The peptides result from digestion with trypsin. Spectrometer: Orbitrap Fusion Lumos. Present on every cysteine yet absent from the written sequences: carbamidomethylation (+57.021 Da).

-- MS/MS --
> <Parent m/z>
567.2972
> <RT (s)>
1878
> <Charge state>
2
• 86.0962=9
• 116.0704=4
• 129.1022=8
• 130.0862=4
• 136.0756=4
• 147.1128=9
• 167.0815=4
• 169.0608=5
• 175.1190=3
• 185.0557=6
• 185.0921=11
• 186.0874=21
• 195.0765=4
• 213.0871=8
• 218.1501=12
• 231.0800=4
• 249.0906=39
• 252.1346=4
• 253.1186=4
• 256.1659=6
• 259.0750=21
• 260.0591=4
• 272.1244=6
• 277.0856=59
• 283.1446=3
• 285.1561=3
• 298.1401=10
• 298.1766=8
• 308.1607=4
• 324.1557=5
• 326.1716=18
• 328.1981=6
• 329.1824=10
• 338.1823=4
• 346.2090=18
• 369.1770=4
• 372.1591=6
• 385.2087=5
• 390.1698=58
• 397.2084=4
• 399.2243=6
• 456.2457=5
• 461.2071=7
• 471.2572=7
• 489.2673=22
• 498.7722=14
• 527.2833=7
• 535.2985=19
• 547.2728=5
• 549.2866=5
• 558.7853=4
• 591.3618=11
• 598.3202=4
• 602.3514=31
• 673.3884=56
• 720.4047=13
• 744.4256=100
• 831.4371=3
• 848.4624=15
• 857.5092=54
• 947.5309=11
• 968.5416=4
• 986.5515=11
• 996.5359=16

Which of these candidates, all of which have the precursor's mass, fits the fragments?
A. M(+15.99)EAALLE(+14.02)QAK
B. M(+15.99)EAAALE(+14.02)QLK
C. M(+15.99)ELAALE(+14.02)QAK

Which one? C, M(+15.99)ELAALE(+14.02)QAK. The b and y ion matches total 8 for A, 4 for B and 12 for C.

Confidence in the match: fairly confident
Fragment matches: immonium L/I (86.0962) | y1-H2O (129.1022) | y1-NH3 (130.0862) | y1 (147.1128) | b2-CH4SO (213.0871) | y2 (218.1501) | a2 (249.0906) | int LAA (256.1659) | b2-H2O (259.0750) | int E(+14.02)Q (272.1244) | b2 (277.0856) | b3-CH4SO (326.1716) | y3-H2O (328.1981) | y3-NH3 (329.1824) | y3 (346.2090) | b3-H2O (372.1591) | int LE(+14.02)Q (385.2087) | b3 (390.1698) | b4-CH4SO (397.2084) | int AALE(+14.02) (399.2243) | int ALE(+14.02)Q (456.2457) | b4 (461.2071) | y4-H2O (471.2572) | y4 (489.2673) | precursor-CH4SO++ (535.2985) | precursor-NH3++ (558.7853) | y5 (602.3514) | y6 (673.3884) | y7 (744.4256) | y8 (857.5092) | y9-H2O (968.5416) | y9 (986.5515)